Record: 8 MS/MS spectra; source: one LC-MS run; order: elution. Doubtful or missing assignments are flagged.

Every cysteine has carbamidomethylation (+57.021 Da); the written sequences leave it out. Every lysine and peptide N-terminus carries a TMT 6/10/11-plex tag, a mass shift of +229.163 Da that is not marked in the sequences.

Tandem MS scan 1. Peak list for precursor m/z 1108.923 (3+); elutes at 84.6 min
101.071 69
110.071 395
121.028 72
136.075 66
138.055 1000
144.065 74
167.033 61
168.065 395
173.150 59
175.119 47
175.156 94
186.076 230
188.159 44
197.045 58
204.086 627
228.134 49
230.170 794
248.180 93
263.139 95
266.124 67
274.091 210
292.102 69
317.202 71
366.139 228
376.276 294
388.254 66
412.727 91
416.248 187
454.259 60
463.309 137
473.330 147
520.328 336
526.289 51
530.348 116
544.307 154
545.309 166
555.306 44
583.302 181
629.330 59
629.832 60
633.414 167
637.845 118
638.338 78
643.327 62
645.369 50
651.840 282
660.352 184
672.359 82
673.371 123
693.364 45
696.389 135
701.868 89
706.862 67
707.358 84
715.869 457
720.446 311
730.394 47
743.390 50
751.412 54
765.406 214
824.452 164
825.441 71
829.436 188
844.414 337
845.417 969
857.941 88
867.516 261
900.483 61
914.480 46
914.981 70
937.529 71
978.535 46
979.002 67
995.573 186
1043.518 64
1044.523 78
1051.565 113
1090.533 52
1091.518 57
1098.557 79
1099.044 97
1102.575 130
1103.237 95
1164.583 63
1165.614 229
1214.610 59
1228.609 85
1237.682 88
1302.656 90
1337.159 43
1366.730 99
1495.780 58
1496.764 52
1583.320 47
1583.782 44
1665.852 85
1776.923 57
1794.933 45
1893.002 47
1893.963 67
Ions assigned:
376.276  y1
463.309  y2
520.328  y3
633.414  y4
720.446  y5
867.516  y6
995.573  y7
1237.682  y9
1366.730  y10
1495.780  y11
1893.002  y15
317.202  b1
454.259  b2
583.302  b3
696.389  b4
824.452  b5
412.727  b5 2+
937.529  b6
1051.565  b7
526.289  b7 2+
1165.614  b8
1302.656  b9
651.840  b9 2+
715.869  b10 2+
765.406  b11 2+
829.436  b12 2+
857.941  b13 2+
914.480  b14 2+
979.002  b15 2+
1043.518  b16 2+
1164.583  b18 2+
1228.609  b19 2+
978.535  y7-NH3
1776.923  y14-NH3
643.327  b9-NH3 2+
706.862  b10-H2O 2+
707.358  b10-NH3 2+
1099.044  b17-H2O 2+
1337.159  b21-NH3 2+
555.306  a3
1102.575  parent-NH3 3+
228.134  int LN
266.124  int HQ
101.071  imm. Q
110.071  imm. H
230.170  cleaved tag
914.981  b14 2+ isotope
Leading candidate: SHELQLNNHQVQGLEEELQFSLGSK selected as M+2 - 0.99

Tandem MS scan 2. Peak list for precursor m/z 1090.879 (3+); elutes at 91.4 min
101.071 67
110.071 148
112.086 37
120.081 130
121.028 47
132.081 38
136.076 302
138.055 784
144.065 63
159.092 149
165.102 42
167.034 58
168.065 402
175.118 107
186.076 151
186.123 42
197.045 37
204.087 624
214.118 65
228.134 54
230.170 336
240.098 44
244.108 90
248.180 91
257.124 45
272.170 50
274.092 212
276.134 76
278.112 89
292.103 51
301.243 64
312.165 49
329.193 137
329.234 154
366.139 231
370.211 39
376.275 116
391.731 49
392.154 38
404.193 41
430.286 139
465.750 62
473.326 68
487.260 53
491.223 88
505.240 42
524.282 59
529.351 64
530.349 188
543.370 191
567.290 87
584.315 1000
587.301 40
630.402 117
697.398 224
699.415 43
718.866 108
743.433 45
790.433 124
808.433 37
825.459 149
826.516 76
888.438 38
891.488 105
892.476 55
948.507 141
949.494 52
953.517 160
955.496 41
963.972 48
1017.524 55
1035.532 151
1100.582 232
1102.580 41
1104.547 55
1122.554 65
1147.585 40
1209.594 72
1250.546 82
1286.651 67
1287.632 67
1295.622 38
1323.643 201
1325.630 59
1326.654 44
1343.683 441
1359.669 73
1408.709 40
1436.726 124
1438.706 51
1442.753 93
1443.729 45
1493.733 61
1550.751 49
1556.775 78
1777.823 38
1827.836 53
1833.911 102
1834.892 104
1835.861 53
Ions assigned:
175.118  y1
272.170  y2
329.193  y3
165.102  y3 2+
487.260  y5
584.315  y6
697.398  y7
825.459  y8
953.517  y9
1100.582  y10
1286.651  y11
1343.683  y12
1442.753  y13
1556.775  y14
1833.911  y17
329.234  b1
430.286  b2
543.370  b3
630.402  b4
790.433  b5
891.488  b6
948.507  b7
1035.532  b8
1122.554  b9
1209.594  b10
1323.643  b11
1436.726  b12
1493.733  b13
1550.751  b14
312.165  y3-NH3
567.290  y6-NH3
808.433  y8-NH3
1326.654  y12-NH3
1017.524  b8-H2O
1104.547  b9-H2O
301.243  a1
186.123  int NV-CO
214.118  int NV
228.134  int NI
244.108  int GW
257.124  int QQ
276.134  int FQ
278.112  int YN
370.211  int QQL
392.154  int GGYN
404.193  int FQQ
101.071  imm. Q
112.086  imm. R-NH3
120.081  imm. F
136.076  imm. Y
159.092  imm. W
230.170  cleaved tag
Leading candidate: VTISCTGSSSNIGGYNVGWFQQLPGTGPR selected as M+1 - 0.99

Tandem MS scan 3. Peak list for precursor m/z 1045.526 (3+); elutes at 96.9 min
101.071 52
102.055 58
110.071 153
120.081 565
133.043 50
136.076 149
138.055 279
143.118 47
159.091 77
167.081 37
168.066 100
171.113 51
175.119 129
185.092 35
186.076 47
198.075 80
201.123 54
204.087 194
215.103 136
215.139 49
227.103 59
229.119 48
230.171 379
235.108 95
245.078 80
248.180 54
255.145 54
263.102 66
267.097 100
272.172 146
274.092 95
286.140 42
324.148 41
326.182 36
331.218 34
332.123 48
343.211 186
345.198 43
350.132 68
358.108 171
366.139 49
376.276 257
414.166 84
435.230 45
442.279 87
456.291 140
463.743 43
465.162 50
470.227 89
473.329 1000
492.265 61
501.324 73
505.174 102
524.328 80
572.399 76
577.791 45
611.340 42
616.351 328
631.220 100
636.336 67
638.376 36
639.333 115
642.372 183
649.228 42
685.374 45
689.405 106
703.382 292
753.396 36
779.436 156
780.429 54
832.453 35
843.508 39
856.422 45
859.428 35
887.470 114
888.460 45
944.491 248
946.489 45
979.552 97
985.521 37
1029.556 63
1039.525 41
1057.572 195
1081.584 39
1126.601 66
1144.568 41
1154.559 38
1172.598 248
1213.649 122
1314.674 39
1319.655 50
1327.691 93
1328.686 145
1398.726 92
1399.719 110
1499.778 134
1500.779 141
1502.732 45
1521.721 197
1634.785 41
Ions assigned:
175.119  y1
272.172  y2
343.211  y3
456.291  y4
642.372  y5
779.436  y6
979.552  y8
1126.601  y9
1213.649  y10
1328.686  y11
1399.719  y12
1500.779  y13
331.218  b1
501.324  b3
616.351  b4
703.382  b5
887.470  b7
944.491  b8
1057.572  b9
1172.598  b10
1319.655  b11
1521.721  b13
1634.785  b14
255.145  y2-NH3
326.182  y3-NH3
856.422  y15-NH3 2+
685.374  b5-H2O
473.329  a3
1039.525  parent-H2O 3+
143.118  int GL-CO
167.081  int SP-H2O
171.113  int GL
185.092  int SP
201.123  int TV
215.139  int IT
229.119  int LD
235.108  int FS
263.102  int DF
286.140  int GLD
324.148  int HW
332.123  int DFS-H2O
350.132  int DFS
465.162  int DFSD
470.227  int PSGID
110.071  imm. H
120.081  imm. F
159.091  imm. W
230.171  cleaved tag
Leading candidate: TGLDSPSGIDFSDITAN[Deamidated]SFTVHWIAPR - 0.50 or TGLDSPSGIDFSDITANSFTVHWIAPR selected as M+1 - 0.40

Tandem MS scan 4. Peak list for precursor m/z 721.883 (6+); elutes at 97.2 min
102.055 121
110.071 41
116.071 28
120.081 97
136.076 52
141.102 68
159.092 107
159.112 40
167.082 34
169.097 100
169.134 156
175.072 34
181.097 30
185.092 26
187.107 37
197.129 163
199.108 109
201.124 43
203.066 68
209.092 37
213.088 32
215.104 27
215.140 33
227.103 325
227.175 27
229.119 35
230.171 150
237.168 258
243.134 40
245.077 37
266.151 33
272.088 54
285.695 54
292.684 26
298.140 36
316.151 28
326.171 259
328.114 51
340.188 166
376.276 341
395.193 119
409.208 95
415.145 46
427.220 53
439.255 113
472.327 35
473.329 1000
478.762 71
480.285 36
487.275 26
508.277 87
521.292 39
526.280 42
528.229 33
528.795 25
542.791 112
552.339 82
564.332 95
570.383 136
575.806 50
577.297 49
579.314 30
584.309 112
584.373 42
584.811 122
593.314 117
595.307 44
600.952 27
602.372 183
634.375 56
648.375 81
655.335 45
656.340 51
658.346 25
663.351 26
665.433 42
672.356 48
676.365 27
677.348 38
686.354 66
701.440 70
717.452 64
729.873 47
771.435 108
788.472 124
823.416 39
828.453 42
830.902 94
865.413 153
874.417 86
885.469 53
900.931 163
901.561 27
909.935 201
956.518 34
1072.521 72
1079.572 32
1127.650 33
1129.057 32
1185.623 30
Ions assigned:
376.276  y1
473.329  y2
237.168  y2 2+
602.372  y3
701.440  y4
788.472  y5
901.561  y6
1127.650  y8
564.332  y8 2+
648.375  y10 2+
521.292  b2
634.375  b3
771.435  b4
828.453  b5
956.518  b6
478.762  b6 2+
542.791  b7 2+
1185.623  b8
593.314  b8 2+
686.354  b9 2+
729.873  b10 2+
830.902  b12 2+
874.417  b13 2+
909.935  b14 2+
1072.521  b17 2+
1129.057  b18 2+
292.684  y3-H2O 2+
584.309  b8-H2O 2+
677.348  b9-H2O 2+
865.413  b13-H2O 2+
900.931  b14-H2O 2+
141.102  int AP-CO
159.112  int SV-CO
169.097  int AP
169.134  int PV-CO
175.072  int SS
187.107  int SV
197.129  int PV
199.108  int PE-CO
201.124  int LS
203.066  int SD
209.092  int PE-H2O
215.140  int TL
227.103  int PE
227.175  int LL
229.119  int VE
243.134  int EL
245.077  int DE
266.151  int PAP
298.140  int APE
316.151  int LSD
326.171  int PVE
340.188  int PEL
395.193  int PAPE
427.220  int PELS
439.255  int PVEL
508.277  int PAPEL
552.339  int PVELL
595.307  int PAPELS
655.335  int PELSVE
102.055  imm. E
110.071  imm. H
136.076  imm. Y
159.092  imm. W
230.171  cleaved tag
584.811  b8-H2O 2+ isotope
656.340  int PELSVE isotope
Leading candidate: YQLHGQQTWSSDSAPVELLLSDETLPAPELSVEPK selected as M+3 - 0.99

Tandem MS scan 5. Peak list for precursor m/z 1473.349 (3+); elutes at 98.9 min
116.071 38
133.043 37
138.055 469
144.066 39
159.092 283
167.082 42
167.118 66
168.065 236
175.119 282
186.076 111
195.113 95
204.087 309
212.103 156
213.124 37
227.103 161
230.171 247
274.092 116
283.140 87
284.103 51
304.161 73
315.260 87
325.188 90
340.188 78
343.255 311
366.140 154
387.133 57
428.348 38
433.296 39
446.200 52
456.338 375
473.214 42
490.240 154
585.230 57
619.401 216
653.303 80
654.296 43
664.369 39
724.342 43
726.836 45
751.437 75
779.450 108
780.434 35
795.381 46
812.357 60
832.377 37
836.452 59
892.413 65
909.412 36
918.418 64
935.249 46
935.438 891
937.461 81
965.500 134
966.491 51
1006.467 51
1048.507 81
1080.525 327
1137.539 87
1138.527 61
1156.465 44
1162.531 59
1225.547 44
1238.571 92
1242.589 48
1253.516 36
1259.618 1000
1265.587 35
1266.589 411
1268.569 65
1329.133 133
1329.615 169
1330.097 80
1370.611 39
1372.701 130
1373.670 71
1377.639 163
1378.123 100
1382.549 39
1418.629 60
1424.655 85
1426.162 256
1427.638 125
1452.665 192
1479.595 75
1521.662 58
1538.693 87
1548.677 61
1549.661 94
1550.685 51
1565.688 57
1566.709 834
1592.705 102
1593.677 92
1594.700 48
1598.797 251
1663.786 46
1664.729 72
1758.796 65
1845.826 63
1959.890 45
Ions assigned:
175.119  y1
304.161  y2
490.240  y3
653.303  y4
724.342  y5
935.438  y7
1259.618  y10
1372.701  y11
1598.797  y13
1959.890  y16
1377.639  y23 2+
1426.162  y24 2+
343.255  b1
456.338  b2
619.401  b3
836.452  b5
965.500  b6
1080.525  b7
1137.539  b8
1266.589  b9
1452.665  b10
1566.709  b11
473.214  y3-NH3
918.418  y7-NH3
1242.589  y10-NH3
315.260  a1
428.348  a2
167.118  int PP-CO
195.113  int PP
212.103  int NP
227.103  int PE
283.140  int PNA
325.188  int LPN
340.188  int PEL
387.133  int CPE
446.200  int PNAY
585.230  int PPTCE
664.369  int PELPNI
133.043  imm. C(cam)
159.092  imm. W
230.171  cleaved tag
Leading candidate: LIYCGEDGEWNPPPPTCELNSCPELPNIPNAYWER selected as M+1 - 0.99

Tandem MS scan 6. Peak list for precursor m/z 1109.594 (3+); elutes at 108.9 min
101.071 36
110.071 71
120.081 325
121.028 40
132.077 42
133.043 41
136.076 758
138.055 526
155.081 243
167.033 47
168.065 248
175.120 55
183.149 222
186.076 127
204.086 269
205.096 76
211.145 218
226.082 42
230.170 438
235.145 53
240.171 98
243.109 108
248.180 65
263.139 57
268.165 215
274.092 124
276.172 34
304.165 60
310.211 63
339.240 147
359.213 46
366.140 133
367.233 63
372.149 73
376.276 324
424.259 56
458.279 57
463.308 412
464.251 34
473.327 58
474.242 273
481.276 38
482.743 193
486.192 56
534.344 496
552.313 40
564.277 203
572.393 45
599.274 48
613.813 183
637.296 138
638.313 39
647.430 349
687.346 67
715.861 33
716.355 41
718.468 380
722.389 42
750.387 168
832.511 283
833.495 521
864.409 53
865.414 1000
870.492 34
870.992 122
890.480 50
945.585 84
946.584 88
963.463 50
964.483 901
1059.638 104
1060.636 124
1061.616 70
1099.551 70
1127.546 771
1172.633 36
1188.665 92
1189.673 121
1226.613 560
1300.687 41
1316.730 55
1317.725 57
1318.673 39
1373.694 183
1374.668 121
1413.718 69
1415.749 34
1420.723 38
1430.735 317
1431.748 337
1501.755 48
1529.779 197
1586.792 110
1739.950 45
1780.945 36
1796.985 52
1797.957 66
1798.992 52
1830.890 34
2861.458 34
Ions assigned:
376.276  y1
463.308  y2
534.344  y3
647.430  y4
718.468  y5
833.495  y6
946.584  y7
1189.673  y9
1317.725  y10
1431.748  y11
870.992  y14 2+
359.213  b1
474.242  b2
637.296  b3
750.387  b4
865.414  b5
964.483  b6
1127.546  b7
1226.613  b8
1373.694  b9
1529.779  b11
1586.792  b12
1172.633  y9-NH3
1300.687  y10-NH3
1780.945  y15-NH3
722.389  a4
1099.551  a7
155.081  int GP
183.149  int PL-CO
205.096  int FG
211.145  int PL
235.145  int VY-CO
243.109  int NQ
263.139  int VY
268.165  int GPL
304.165  int VFG
310.211  int PLV
367.233  int VGPL
372.149  int NQE
424.259  int PLVN
486.192  int NQEN
552.313  int PLVNQ
101.071  imm. Q
120.081  imm. F
136.076  imm. Y
230.170  cleaved tag
Leading candidate: EDYLDVYVFGVGPLVNQENIN[Deamidated]ALASK - 0.85 or EDYLDVYVFGVGPLVNQEN[Deamidated]INALASK - 0.10

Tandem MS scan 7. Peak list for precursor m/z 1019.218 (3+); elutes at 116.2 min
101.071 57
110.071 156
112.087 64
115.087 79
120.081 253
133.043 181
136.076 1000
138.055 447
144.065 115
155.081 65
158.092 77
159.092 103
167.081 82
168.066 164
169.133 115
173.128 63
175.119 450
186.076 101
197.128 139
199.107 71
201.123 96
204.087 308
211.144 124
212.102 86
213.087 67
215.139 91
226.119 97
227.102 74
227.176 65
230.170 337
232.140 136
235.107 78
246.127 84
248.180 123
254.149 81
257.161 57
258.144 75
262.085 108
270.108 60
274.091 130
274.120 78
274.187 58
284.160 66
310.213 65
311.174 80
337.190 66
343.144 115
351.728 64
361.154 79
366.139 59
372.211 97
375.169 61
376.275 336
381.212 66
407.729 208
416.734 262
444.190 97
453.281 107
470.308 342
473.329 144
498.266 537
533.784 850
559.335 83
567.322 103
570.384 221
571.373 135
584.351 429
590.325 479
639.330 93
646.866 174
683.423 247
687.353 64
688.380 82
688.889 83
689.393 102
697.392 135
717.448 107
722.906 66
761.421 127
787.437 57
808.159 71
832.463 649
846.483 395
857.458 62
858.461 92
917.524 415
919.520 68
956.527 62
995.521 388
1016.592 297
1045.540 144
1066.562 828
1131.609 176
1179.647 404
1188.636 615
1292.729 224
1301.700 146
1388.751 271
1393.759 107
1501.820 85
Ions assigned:
175.119  y1
274.187  y2
470.308  y4
584.351  y5
683.423  y6
846.483  y7
917.524  y8
1016.592  y9
1131.609  y10
1188.636  y11
1301.700  y12
1388.751  y13
1501.820  y14
559.335  b3
761.421  b5
832.463  b6
995.521  b7
1066.562  b8
1179.647  b9
1292.729  b10
1393.759  b11
158.092  y1-NH3
257.161  y2-NH3
453.281  y4-NH3
567.322  y5-NH3
169.133  int PV-CO
173.128  int LS-CO
197.128  int PV
201.123  int LS
212.102  int NP
215.139  int LT
227.176  int LL
235.107  int AY
246.127  int CL-CO
258.144  int SLG
262.085  int TC
274.120  int CL
343.144  int CLS-H2O
361.154  int CLS
375.169  int LTC
112.087  imm. R-NH3
133.043  imm. C(cam)
136.076  imm. Y
230.170  cleaved tag
Leading candidate: TVETTAYALLTCLSLGDVAYVNPVVR selected as M+1 - 0.99

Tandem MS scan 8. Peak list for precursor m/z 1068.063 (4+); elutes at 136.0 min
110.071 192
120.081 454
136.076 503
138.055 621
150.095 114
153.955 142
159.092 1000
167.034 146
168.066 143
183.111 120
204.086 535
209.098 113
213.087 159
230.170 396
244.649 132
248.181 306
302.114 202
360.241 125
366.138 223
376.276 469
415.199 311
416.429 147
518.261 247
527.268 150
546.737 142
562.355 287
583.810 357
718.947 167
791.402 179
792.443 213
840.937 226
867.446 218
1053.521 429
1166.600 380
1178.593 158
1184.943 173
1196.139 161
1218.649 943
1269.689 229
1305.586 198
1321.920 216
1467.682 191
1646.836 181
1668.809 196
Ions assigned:
376.276  y1
562.355  y2
792.443  y4
1218.649  y8
867.446  b5
1053.521  b6
1166.600  b7
213.087  int PD
302.114  int WD
415.199  int IWD
120.081  imm. F
136.076  imm. Y
159.092  imm. W
230.170  cleaved tag
Leading candidate: YFPETWIWDLVVVDSSGVAEVEVTVPDTITEWK selected as M+1 - 0.60

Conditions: Source organism: Canis lupus. Conditions of this sample: material: serum. Digestion of the proteins employed trypsin. Mass spectrometer: Q Exactive.